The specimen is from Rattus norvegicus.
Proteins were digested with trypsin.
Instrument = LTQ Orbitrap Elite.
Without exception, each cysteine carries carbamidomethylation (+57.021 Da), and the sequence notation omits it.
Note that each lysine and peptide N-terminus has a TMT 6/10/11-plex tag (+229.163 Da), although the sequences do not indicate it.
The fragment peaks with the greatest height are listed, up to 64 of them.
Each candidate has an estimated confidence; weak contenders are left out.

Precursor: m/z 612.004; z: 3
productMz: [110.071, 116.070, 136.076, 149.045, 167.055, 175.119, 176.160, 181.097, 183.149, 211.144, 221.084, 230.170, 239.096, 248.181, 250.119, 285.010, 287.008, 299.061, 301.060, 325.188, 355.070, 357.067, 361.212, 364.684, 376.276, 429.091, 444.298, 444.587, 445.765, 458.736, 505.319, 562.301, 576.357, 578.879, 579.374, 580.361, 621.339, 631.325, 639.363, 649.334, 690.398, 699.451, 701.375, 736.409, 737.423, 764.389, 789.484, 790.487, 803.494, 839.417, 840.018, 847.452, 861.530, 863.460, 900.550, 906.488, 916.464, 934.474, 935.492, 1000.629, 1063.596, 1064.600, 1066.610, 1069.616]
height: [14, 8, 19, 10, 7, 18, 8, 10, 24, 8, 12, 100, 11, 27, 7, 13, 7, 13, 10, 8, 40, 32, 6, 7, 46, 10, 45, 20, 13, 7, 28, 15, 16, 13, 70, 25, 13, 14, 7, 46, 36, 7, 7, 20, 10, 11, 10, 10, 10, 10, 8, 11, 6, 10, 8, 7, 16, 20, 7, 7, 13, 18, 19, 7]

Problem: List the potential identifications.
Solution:
1. SSTGSPTSPINAEK (high, 99%)

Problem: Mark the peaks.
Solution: cleaved tag 230.170, internal PIN 325.188, y1 376.276, y2 505.319, b4 562.301, y3 576.357, a5 621.339, b5-H2O 631.325, b5 649.334, y4 690.398, y5 803.494, b7 847.452, y6 900.550, b8-H2O 916.464, b8 934.474

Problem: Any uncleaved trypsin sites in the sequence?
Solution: No.

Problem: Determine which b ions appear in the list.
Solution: b4, b5, b7 and b8.

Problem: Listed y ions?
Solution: y1, y2, y3, y4, y5 and y6.

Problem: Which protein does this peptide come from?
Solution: Myosin light chain kinase, smooth muscle (Mylk, D3ZFU9), residues 1815 to 1828 (other genes whose proteins hold it: 1).